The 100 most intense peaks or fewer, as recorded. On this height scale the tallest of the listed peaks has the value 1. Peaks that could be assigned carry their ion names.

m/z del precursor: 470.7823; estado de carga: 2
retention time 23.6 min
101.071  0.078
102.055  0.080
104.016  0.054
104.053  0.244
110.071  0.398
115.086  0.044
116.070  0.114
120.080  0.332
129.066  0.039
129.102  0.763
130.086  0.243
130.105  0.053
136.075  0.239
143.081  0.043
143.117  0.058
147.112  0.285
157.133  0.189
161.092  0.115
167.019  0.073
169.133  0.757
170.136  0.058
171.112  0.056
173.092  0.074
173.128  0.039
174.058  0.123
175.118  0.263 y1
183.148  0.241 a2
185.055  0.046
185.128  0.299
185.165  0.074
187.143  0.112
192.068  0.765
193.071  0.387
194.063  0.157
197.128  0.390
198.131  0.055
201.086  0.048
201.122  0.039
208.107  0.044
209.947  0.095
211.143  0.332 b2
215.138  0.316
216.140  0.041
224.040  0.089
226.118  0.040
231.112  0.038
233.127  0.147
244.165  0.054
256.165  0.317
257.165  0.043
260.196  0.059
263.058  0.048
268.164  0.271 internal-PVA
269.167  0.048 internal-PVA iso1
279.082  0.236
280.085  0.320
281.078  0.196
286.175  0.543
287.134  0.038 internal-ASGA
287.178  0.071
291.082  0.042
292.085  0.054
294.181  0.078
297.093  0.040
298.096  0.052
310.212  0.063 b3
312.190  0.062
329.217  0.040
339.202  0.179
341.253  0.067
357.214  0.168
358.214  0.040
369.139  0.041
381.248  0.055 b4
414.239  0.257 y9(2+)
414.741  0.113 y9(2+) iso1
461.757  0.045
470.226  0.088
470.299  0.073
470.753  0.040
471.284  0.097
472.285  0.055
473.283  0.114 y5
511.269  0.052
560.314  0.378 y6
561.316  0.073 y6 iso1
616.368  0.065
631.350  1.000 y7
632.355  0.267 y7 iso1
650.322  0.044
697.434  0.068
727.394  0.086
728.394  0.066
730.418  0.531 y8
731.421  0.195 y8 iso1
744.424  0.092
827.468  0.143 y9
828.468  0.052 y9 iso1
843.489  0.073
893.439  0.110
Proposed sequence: LPVASGAAVR
Estimated probability: 0.99
Runners-up: -
Modifications: none
Precursor error: -0.1 ppm
Precursor neutral mass: 939.550 Da
Order taken from the database: G6-V9

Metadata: Digest: trypsin. Run on Q Exactive HF.